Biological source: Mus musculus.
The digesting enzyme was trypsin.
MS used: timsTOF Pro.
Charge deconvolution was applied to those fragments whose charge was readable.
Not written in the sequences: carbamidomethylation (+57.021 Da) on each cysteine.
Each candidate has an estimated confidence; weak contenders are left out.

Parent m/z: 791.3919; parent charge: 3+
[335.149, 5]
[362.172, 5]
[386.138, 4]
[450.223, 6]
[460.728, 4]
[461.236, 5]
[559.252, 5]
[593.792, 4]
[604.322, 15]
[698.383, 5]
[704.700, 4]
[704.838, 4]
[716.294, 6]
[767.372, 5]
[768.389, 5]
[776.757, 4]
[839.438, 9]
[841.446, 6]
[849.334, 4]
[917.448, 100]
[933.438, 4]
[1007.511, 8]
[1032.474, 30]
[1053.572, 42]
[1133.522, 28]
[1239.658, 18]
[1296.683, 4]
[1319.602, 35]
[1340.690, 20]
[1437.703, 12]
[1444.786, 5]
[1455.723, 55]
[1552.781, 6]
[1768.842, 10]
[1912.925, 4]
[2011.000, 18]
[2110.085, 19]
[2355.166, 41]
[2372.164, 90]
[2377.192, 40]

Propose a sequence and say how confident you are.
DFVVQHLK(hib)WTDPTDGVICR
Conf.: 90%

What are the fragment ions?
335.149 [y2], 362.172 [b3], 450.223 [y8-H2O++], 461.236 [b4], 604.322 [y5], 767.372 [y12++], 839.438 [b7], 917.448 [y8], 1032.474 [y9], 1053.572 [b8], 1133.522 [y10], 1239.658 [b9], 1319.602 [y11], 1340.690 [b10], 1437.703 [b11-H2O], 1455.723 [b11], 1552.781 [b12], 1768.842 [b14], 2011.000 [y16], 2110.085 [y17], 2372.164 [precursor]